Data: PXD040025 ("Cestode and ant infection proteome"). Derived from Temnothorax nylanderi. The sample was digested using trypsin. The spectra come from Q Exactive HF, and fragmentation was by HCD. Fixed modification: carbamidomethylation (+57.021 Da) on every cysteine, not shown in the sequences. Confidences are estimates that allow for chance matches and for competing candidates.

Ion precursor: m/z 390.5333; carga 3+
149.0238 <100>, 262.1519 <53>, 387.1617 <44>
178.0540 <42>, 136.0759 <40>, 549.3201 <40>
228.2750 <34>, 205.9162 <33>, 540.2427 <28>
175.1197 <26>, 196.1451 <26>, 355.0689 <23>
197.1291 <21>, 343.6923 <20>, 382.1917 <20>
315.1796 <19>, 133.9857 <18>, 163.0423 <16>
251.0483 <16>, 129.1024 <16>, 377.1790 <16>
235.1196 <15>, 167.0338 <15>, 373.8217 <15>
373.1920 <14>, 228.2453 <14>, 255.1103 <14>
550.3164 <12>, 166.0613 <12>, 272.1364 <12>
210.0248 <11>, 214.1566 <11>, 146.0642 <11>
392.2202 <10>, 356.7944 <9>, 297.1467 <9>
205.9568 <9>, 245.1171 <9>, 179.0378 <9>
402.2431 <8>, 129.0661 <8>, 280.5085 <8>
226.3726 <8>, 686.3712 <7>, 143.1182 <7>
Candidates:
- DRDPHFVQR 0.99
PTMs: none
Calculated monoisotopic mass: 1168.5738 Da
Mass error: +3.7 ppm
Intensity explained: 20%
Order not fixed by the main ion series: D1-R2, V7-Q8
Labelled peaks:
* 175.1197 = y1
* 402.2431 = y3
* 549.3201 = y4
* 686.3712 = y5
* 343.6923 = y5²⁺
* 392.2202 = y6²⁺
* 272.1364 = b2
* 387.1617 = b3
* 255.1103 = b2-NH3